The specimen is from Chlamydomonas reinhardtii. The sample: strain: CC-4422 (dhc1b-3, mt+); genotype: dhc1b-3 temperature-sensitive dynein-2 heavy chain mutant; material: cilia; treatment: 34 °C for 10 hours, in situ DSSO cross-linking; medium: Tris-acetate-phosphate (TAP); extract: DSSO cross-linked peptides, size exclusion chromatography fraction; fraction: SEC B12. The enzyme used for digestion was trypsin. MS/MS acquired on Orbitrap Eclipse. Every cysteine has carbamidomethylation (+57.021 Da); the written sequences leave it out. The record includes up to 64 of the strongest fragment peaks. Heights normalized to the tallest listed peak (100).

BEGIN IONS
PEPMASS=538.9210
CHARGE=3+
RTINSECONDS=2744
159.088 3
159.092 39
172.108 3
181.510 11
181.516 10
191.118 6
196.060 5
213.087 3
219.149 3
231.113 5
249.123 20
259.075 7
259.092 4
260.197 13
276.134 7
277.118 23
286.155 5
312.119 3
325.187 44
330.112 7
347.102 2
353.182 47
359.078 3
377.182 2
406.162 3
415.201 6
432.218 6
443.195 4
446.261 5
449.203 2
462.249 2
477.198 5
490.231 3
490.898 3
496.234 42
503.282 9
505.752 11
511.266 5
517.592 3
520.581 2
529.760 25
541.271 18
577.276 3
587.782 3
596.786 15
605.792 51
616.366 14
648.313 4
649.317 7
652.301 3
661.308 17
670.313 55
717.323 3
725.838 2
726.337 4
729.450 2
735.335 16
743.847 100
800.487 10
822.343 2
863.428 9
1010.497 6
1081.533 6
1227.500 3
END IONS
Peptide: GAFEEAFKECGEIK [99%]
PTMs: only the fixed ones; Backbone bonds with an ion: 9 of 13; Source protein: RRM domain-containing protein (CHLRE_06g275100v5, A0A2K3DNK6); Residues whose order the peaks leave open: G1-A2, E9-C10, G11-E12, I13-K14
Ion assignments:
ion	m/z
internal-FE-CO	249.123
internal-EE	259.092
y2+	260.197
b3+	276.134
internal-FE	277.118
internal-ECG	347.102
internal-FEE	406.162
y7++	432.218
y4+	446.261
internal-AFEE	477.198
b9-H2O++	496.234
y8++	505.752
y9++	541.271
y10-H2O++	596.786
y10++	605.792
y11-H2O++	661.308
y11++	670.313
y6-H2O+	717.323
y6+	735.335
y12++	743.847
y7+	863.428
y8+	1010.497
y9+	1081.533